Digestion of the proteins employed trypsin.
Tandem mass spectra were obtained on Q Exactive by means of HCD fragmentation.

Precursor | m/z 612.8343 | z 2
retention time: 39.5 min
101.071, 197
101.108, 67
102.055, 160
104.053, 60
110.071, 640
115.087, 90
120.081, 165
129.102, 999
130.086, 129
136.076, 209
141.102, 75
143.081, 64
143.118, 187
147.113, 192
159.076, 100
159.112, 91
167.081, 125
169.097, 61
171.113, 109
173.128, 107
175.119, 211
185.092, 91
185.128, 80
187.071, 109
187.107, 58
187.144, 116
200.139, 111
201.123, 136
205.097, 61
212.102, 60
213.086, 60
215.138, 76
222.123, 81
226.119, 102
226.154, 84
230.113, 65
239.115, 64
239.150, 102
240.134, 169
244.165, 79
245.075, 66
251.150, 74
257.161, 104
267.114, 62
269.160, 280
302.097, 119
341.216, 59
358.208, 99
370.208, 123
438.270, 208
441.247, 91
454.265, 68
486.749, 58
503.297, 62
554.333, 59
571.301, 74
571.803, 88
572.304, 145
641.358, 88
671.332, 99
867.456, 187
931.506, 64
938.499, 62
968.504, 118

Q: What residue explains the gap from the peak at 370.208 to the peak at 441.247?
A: The gap comes to 71.039. The residue that fits is alanine (A), residue mass 71.037.

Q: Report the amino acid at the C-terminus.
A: L/I, leucine or isoleucine.

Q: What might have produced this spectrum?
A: KQTPTDIATHL
P(correct): 99%

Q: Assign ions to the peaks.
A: 101.071: imm. Q, 101.108: a1, 110.071: imm. H, 239.150: b2-H2O, 240.134: b2-NH3, 251.150: y2-H2O, 257.161: b2, 269.160: y2, 358.208: b3, 370.208: y3, 441.247: y4, 554.333: y5, 671.332: b6, 867.456: y8, 938.499: b9-H2O, 968.504: y9

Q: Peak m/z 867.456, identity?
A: mz=867.456; ion=y8; description=the last 8 residues (PTDIATHL), charge 1+